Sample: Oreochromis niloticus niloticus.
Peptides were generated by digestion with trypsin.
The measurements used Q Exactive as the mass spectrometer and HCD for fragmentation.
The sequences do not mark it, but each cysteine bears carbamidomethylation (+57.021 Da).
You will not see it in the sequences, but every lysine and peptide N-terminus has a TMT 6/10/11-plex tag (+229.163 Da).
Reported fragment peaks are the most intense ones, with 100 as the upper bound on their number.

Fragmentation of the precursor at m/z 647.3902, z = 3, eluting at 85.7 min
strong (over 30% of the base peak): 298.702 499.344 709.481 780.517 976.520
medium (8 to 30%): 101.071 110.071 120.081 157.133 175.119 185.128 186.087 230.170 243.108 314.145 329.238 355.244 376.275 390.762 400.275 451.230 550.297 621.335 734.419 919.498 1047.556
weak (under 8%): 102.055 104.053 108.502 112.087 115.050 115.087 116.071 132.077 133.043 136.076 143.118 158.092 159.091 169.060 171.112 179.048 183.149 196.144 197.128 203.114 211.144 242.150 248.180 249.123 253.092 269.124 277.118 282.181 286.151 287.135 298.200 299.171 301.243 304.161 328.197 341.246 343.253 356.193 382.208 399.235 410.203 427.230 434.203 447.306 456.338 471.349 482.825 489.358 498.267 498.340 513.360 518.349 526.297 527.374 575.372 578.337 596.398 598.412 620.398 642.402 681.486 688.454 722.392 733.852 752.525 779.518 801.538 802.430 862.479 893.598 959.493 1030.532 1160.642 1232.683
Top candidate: VAVPLAIAGGQIAVFER
P(correct): 99%
Mods: only the fixed ones
Precursor error: +1.5 ppm
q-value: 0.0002
Protein: Coronin (CORO7, I3JCE2)
Observed mass: 1939.149 Da
Order not shown by the fragments: none
Ions assigned: 101.07 [imm Q], 102.06 [imm E], 112.09 [imm R-NH3], 115.05 [int. GG], 120.08 [imm F], 143.12 [int. AV-CO], 157.13 [int. LA-CO], 158.09 [y1-NH3], 171.11 [int. AV], 175.12 [y1], 183.15 [int. PL-CO], 185.13 [int. LA], 186.09 [int. GQ], 197.13 [int. VP], 211.14 [int. PL], 230.17 [tag ion], 242.15 [int. QI], 243.11 [int. GGQ], 249.12 [int. FE-CO], 277.12 [int. FE], 282.18 [int. PLA], 286.15 [y2-H2O], 287.14 [y2-NH3], 299.17 [int. GQI], 301.24 [a1], 304.16 [y2], 314.15 [int. AGGQ], 329.24 [b1], 356.19 [int. GGQI], 400.28 [b2], 434.20 [y3-NH3], 451.23 [y3], 471.35 [a3], 499.34 [b3], 550.30 [y4], 596.40 [b4], 621.34 [y5], 681.49 [a5], 709.48 [b5], 734.42 [y6], 752.53 [a6], 780.52 [b6], 862.48 [y7], 893.60 [b7], 919.50 [y8], 959.49 [y9-NH3], 976.52 [y9], 1030.53 [y10-NH3], 1047.56 [y10], 1160.64 [y11]